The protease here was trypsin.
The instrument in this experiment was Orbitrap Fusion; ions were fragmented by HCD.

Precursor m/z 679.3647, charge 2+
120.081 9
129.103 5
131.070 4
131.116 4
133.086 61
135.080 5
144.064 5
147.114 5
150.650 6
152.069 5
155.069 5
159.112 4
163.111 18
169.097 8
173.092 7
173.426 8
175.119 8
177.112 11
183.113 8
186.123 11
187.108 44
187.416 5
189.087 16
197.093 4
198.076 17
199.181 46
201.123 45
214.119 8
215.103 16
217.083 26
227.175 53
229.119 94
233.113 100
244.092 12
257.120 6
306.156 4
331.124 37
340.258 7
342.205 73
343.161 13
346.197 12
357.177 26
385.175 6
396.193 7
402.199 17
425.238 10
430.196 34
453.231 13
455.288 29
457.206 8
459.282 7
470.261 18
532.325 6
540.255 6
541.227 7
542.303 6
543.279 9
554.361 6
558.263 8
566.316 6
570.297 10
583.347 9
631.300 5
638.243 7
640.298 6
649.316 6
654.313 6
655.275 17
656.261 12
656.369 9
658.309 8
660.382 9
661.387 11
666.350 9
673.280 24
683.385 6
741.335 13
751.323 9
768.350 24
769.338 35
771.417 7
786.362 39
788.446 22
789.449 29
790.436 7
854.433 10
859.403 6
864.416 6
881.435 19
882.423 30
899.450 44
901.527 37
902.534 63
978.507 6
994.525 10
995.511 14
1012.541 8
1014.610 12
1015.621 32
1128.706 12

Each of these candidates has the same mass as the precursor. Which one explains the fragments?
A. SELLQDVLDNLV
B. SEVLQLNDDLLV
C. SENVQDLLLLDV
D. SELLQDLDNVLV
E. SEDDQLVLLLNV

Final answer: C, SENVQDLLLLDV.

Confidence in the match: 99%
Ion assignments: 189.087: a(2), 215.103: y(2)-H2O, 217.083: b(2), 233.113: y(2), 331.124: b(3), 340.258: LLL internal, 342.205: DLL internal, 343.161: ENV internal, 346.197: y(3), 357.177: QDL internal, 402.199: a(4), 430.196: b(4), 455.288: DLLL internal, 457.206: NVQD internal, 459.282: y(4), 470.261: QDLL internal, 541.227: b(5)-NH3, 554.361: y(5)-H2O, 558.263: b(5), 655.275: b(6)-H2O, 656.261: b(6)-NH3, 673.280: b(6), 768.350: b(7)-H2O, 769.338: b(7)-NH3, 786.362: b(7), 881.435: b(8)-H2O, 882.423: b(8)-NH3, 899.450: b(8), 994.525: b(9)-H2O, 995.511: b(9)-NH3, 1012.541: b(9)